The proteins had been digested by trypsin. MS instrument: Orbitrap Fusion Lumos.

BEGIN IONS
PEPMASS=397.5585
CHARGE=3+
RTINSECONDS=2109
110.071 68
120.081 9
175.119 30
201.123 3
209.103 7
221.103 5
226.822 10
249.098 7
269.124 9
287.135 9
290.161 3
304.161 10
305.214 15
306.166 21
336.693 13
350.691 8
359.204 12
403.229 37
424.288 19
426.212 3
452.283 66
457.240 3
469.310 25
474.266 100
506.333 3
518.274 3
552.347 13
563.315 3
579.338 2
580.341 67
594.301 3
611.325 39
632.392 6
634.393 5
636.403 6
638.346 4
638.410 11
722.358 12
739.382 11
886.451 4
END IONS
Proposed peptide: [TMTpro]-FQHAVER
Match probability: 0.99
Modified residues: a TMTpro tag on the N-terminus
Elemental formula: C47[13C]7H84N14[15N]2O14
Mass error: +0.7 ppm
Matched intensity: 82%
Backbone bonds with an ion: 6 of 6
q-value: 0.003
Observed mass: 1189.654 Da
Explained peaks: {"175.119": "y1", "304.161": "y2", "403.229": "y3", "474.266": "y4", "611.325": "y5", "306.166": "y5^2", "739.382": "y6", "452.283": "b1", "580.341": "b2", "359.204": "b3^2", "287.135": "y2-NH3", "457.240": "y4-NH3", "594.301": "y5-NH3", "722.358": "y6-NH3", "563.315": "b2-NH3", "350.691": "b3-NH3^2", "424.288": "a1", "552.347": "a2", "209.103": "int(HA)", "110.071": "imm. H", "120.081": "imm. F", "305.214": "intact tag"}